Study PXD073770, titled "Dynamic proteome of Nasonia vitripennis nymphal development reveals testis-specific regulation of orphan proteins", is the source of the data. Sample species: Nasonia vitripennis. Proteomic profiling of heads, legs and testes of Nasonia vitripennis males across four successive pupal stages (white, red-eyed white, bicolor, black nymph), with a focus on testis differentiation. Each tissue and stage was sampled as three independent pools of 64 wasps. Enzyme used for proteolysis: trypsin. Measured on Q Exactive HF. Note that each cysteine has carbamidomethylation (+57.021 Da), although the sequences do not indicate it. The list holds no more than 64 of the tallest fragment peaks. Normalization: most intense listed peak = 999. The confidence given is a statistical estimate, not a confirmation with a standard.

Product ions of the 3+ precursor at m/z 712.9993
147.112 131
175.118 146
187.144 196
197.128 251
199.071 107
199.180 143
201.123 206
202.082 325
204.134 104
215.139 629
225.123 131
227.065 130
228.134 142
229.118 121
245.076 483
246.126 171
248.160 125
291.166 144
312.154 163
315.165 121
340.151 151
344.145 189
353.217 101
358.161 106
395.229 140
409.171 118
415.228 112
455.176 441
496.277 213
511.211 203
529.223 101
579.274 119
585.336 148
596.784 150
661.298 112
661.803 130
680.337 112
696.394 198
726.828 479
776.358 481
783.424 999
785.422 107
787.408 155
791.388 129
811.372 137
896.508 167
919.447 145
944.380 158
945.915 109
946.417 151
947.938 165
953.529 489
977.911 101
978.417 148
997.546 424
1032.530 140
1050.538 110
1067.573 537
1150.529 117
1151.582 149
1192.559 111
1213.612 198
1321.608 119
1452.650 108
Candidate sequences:
1) EIDDLVMECLQEKQDSGK [99%]
Modifications: only the fixed ones
Error: +2.1 ppm
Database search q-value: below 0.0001
Protein: Upstream activation factor subunit spp27 (A0A7M7GD48)
Measured neutral mass: 2135.976 Da
Ions assigned:
y1	147.112
y2	204.134
y3	291.166
y7	791.388
y8	919.447
y9	1032.530
y10	1192.559
y10++	596.784
y11	1321.608
y11++	661.298
y12	1452.650
y12++	726.828
y13++	776.358
y16++	947.938
b3	358.161
b2-H2O	225.123
b3-H2O	340.151
b4-H2O	455.176
a2	215.139
internal-IDD	344.145
y11++ isotope	661.803
Probably co-isolated: EDINGISSLTFTK/2 at m/z 712.87, with b2 245.076, y2 248.160, y3 395.229, y4 496.277, b5 529.223, y6 696.394, y7 783.424, y8 896.508, y9 953.529, y10 1067.573